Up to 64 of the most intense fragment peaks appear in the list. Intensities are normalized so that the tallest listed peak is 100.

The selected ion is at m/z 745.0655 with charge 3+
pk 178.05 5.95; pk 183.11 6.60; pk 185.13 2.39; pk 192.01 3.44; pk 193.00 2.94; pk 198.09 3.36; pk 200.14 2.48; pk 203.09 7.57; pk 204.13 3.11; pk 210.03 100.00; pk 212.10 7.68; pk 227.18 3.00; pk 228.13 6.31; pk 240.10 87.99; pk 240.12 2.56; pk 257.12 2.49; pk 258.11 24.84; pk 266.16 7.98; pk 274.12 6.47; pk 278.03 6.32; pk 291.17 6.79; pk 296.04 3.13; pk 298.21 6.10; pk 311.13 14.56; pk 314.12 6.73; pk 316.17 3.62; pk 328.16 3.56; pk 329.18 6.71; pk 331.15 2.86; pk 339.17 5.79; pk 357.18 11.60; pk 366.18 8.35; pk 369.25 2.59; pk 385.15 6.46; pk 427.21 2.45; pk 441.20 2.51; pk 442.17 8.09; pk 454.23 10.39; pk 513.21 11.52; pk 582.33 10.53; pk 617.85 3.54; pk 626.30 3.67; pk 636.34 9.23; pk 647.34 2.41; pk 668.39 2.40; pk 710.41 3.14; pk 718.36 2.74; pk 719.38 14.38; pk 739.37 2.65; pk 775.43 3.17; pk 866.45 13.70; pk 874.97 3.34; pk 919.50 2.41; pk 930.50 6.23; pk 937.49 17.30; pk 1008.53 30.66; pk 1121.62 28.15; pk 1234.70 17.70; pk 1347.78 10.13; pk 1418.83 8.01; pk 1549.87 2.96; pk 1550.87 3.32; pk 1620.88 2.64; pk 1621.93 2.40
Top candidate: (ac)-SQVQQAMALLIAAFHKYSGK
Assignment confidence: 99%
Modified residues: acetylation on the N-terminus
Calculated mass: 2232.1725 Da
Precursor error: +1.0 ppm
Cleavages seen: 17 of 19
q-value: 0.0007
Protein's organism: Salmo salar
Fragment assignments: 204.13 -> y2 | 291.17 -> y3 | 454.23 -> y4 | 582.33 -> y5 | 719.38 -> y6 | 866.45 -> y7 | 937.49 -> y8 | 1008.53 -> y9 | 1121.62 -> y10 | 1234.70 -> y11 | 617.85 -> y11++ | 1347.78 -> y12 | 1418.83 -> y13 | 1549.87 -> y14 | 775.43 -> y14++ | 1620.88 -> y15 | 874.97 -> y16++ | 258.11 -> b2 | 357.18 -> b3 | 930.50 -> y17-NH3++ | 240.10 -> b2-H2O | 339.17 -> b3-H2O | 329.18 -> a3 | 185.13 -> int(AL) | 200.14 -> int(QV-CO) | 203.09 -> int(AM) | 227.18 -> int(LL) | 228.13 -> int(QV) | 257.12 -> int(QQ) | 266.16 -> int(HK) | 274.12 -> int(AMA) | 298.21 -> int(ALL) | 316.17 -> int(MAL) | 328.16 -> int(QQA) | 331.15 -> int(QAM) | 369.25 -> int(LIAA) | 427.21 -> int(AAFH) | 1550.87 -> y14 isotope

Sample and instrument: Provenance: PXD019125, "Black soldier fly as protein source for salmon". The biological material was derived from Salmo salar. The sample: material: skin mucus; time: 7 weeks of feeding. Protein digestion was performed with trypsin. Spectra were recorded on Q Exactive using HCD fragmentation.